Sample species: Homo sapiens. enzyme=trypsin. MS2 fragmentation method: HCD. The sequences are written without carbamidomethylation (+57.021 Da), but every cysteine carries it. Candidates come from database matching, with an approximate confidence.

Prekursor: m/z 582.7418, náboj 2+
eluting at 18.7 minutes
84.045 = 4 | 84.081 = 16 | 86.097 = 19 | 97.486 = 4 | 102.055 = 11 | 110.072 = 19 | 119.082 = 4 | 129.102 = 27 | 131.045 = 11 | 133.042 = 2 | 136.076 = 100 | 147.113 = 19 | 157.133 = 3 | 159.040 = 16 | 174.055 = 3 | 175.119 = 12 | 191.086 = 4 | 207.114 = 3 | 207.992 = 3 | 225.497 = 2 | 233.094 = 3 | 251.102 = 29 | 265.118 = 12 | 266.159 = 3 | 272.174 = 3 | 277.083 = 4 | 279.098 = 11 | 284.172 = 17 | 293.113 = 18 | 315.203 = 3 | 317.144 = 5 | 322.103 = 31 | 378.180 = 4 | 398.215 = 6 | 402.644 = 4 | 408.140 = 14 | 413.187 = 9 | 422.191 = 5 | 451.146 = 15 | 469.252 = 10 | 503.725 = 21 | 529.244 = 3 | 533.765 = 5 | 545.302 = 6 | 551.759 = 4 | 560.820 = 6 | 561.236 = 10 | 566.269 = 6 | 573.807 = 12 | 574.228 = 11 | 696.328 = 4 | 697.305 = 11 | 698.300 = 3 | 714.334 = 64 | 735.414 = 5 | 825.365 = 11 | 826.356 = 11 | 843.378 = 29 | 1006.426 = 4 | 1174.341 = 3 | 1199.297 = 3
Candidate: (+43.01)-DYEMNANHK
Conf.: 99%
Elemental formula: C47H69N15O18S; Theoretical neutral mass: 1163.4666 Da; Explained intensity: 71%; From protein: SAFB-like transcription modulator (SLTM, Q9NWH9); Residues: 296-304; Order not shown by the fragments: M4-N5
Assignments: 136.076 [imm(Y)], 714.334 [y6], 322.103 [b2], 843.378 [y7], 129.102 [y1-H2O], 503.725 [y8²⁺], 110.072 [imm(H)], 147.113 [y1], 293.113 [int. YE], 284.172 [y2], 84.081 [imm(K-NH3)], 159.040 [b1], 451.146 [b3], 265.118 [int. YE-CO], 102.055 [imm(E)], 697.305 [y6-NH3], 131.045 [a1], 574.228 [p-NH3²⁺], 825.365 [y7-H2O], 826.356 [y7-NH3], 469.252 [y4], 413.187 [y7-H2O²⁺], 398.215 [y3], 566.269 [y5-NH3], 422.191 [y7²⁺], 84.045 [imm(E-H2O)], 266.159 [y2-H2O]